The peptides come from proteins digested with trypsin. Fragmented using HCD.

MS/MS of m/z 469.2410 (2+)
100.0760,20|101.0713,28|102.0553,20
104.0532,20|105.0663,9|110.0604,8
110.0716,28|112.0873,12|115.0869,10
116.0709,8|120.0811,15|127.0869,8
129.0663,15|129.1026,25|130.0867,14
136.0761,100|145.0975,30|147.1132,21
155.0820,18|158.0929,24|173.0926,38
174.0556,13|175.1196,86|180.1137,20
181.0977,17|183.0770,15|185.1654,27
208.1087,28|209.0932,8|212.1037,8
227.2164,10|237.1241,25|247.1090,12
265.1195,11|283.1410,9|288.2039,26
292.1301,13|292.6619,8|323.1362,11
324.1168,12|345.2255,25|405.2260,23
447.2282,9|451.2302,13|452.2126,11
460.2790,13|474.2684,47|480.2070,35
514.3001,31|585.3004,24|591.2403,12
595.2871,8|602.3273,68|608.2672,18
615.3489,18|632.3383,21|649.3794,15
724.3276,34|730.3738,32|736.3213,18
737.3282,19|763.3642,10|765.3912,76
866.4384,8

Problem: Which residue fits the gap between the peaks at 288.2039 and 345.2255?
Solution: The separation is 57.0216, consistent with glycine (G) at residue mass 57.0215.

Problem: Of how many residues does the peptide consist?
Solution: A total of 8 residues.

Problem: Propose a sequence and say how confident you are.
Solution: ATYQEGLR
Estimated confidence: confident

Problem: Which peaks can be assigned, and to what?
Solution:
175.1196	y1
288.2039	y2
345.2255	y3
474.2684	y4
602.3273	y5
765.3912	y6
866.4384	y7
173.0926	b2
763.3642	b7
158.0929	y1-NH3
585.3004	y5-NH3
292.6619	y5-H2O^2
155.0820	b2-H2O
145.0975	a2
237.1241	internal TY-CO
247.1090	internal TY-H2O
265.1195	internal TY
292.1301	internal YQ
101.0713	immonium Q
102.0553	immonium E
112.0873	immonium R-NH3
136.0761	immonium Y

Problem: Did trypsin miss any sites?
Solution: It has none.

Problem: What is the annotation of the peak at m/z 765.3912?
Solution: m/z 765.3912: y6, the last 6 residues (YQEGLR), charge 1+.